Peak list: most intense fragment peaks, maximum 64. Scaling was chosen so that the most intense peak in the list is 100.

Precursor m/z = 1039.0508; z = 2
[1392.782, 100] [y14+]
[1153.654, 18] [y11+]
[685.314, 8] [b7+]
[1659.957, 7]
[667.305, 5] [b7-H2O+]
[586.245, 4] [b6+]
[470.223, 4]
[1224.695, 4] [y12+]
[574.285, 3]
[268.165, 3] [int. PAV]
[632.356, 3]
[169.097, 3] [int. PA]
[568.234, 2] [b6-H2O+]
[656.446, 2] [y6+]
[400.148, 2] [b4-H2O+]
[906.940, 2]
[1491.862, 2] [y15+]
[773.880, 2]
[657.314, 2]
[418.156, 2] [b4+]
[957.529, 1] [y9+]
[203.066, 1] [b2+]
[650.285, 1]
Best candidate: SDSQPAVPAAPVGEDIALAIR (very likely)
Calculated monoisotopic mass: 2076.0851 Da
Share of listed intensity explained: 87%
Cleavages seen: 8 of 20
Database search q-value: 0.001
Protein match: ABC transporter (APY09_06760, A0A0V8RT26)
Location: 2-22
Species: Schaalia odontolytica
Measured neutral mass: 2076.087 Da

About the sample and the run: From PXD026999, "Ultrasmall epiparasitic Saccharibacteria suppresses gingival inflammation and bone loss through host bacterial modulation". Taxonomy: Schaalia odontolytica. Sample conditions: material: cell wall; medium: brain heart infusion (BHI) broth; time: 24 h growth; extract: mutanolysin-released cell wall proteins. The digesting enzyme was trypsin. The spectra were recorded on Orbitrap Fusion.